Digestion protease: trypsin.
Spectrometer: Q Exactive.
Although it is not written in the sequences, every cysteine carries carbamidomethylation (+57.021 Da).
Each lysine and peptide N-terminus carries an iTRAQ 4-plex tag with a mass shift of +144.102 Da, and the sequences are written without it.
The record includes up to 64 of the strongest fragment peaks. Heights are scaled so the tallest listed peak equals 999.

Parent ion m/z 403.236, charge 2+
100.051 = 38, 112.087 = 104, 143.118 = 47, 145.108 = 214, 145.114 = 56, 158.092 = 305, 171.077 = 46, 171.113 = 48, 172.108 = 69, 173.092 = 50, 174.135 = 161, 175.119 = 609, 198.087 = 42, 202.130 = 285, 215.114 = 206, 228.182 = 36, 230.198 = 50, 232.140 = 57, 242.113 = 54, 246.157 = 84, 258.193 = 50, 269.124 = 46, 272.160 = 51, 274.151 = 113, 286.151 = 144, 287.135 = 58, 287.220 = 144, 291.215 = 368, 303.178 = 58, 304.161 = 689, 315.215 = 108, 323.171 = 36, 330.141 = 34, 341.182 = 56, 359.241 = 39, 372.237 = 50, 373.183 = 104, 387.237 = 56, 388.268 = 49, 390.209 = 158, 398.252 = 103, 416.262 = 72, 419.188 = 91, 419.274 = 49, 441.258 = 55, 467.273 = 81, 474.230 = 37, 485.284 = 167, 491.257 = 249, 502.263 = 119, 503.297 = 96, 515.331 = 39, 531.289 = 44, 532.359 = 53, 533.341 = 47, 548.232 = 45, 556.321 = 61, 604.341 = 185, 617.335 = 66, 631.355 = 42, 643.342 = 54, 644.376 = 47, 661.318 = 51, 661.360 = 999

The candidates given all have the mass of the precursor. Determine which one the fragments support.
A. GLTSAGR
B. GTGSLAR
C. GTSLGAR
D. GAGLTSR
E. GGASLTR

The answer is A, GLTSAGR. Matched b and y ions: 11 for A, 8 for B, 9 for C, 4 for D and 4 for E.

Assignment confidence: 99%
Matched peaks: 112.087 Imm-R-NH3, 145.108 whole tag, 158.092 y1-NH3, 174.135 a1, 175.119 y1, 202.130 b1, 215.114 y2-NH3, 232.140 y2, 286.151 y3-NH3, 287.220 a2, 303.178 y3, 315.215 b2, 373.183 y4-NH3, 388.268 a3, 390.209 y4, 398.252 b3-H2O, 416.262 b3, 474.230 y5-NH3, 485.284 b4-H2O, 491.257 y5, 503.297 b4, 556.321 b5-H2O, 604.341 y6, 631.355 b6